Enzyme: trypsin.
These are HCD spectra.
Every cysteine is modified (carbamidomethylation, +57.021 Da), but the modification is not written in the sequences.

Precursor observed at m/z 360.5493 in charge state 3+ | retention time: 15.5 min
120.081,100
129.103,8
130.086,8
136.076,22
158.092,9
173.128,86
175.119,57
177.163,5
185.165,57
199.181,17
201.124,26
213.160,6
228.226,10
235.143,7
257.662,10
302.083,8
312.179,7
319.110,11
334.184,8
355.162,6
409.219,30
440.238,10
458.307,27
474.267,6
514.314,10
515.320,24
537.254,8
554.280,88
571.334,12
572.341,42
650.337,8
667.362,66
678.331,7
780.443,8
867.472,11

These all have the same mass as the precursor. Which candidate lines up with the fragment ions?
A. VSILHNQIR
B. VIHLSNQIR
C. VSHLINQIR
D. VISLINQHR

Answer: D (VISLINQHR). Totals of matched b and y ions: 4 for A, 3 for B, 1 for C and 9 for D.

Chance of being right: 0.99
Peak annotations: 175.119 = y1; 312.179 = y2; 440.238 = y3; 554.280 = y4; 667.362 = y5; 334.184 = y5^2+; 780.443 = y6; 867.472 = y7; 213.160 = b2; 158.092 = y1-17; 537.254 = y4-17; 650.337 = y5-17; 185.165 = a2; 173.128 = int(IS-28); 201.124 = int(IS)